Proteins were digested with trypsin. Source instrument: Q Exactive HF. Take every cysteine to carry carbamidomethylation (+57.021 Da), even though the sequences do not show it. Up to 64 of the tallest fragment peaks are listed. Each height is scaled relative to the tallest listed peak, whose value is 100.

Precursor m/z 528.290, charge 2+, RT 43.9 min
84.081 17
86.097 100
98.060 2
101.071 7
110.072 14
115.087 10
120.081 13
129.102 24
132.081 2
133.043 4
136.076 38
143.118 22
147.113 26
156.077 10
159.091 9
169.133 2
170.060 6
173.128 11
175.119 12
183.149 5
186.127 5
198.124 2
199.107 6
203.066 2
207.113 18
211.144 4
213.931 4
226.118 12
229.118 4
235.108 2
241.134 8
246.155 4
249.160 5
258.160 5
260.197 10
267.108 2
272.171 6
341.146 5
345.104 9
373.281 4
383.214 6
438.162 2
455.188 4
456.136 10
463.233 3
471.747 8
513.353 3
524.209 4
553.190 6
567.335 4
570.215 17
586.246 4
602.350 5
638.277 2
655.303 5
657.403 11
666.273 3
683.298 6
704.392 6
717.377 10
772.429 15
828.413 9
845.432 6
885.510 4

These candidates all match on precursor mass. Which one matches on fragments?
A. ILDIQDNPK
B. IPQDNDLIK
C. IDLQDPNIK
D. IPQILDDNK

Choose B, IPQDNDLIK.

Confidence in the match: 0.99
Fragment ions: imm. L/I 86.097 | y1 147.113 | y1-H2O 129.102 | imm. K-NH3 84.081 | internal PQDND 570.215 | y6 717.377 | y2 260.197 | internal DND 345.104 | y7-NH3 828.413 | y8++ 471.747 | imm. Q 101.071 | y7 845.432 | b6 683.298 | a6 655.303 | internal PQD 341.146 | a2 183.149 | y5 602.350 | internal PQDN 455.188 | b2 211.144 | y3 373.281 | y8-NH3++ 463.233 | b6-NH3 666.273